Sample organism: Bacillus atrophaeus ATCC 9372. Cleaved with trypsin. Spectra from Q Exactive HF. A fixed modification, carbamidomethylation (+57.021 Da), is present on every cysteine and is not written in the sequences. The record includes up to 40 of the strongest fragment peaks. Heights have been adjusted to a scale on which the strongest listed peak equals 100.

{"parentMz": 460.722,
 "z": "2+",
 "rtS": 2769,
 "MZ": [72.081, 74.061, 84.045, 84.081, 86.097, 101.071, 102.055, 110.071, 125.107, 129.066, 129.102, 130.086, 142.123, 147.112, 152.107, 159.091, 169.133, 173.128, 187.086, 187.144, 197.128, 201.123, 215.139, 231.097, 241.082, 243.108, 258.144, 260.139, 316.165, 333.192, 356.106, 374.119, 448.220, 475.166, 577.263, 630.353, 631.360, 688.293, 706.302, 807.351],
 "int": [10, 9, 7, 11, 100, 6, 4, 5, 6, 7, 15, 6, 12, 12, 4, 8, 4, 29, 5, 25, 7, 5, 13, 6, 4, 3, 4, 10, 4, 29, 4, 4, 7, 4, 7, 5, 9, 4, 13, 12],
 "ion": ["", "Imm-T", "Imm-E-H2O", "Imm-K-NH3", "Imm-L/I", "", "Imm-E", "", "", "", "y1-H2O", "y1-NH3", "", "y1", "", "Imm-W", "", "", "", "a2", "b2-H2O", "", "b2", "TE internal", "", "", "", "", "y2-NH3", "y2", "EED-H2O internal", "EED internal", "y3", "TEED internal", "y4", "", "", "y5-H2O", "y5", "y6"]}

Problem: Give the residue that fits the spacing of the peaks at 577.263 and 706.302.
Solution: The gap equals 129.039 and corresponds to glutamate (E), which has a residue mass of 129.043.

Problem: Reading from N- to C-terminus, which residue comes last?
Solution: That is lysine (K).

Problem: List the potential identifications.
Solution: LTEEDWK (99%)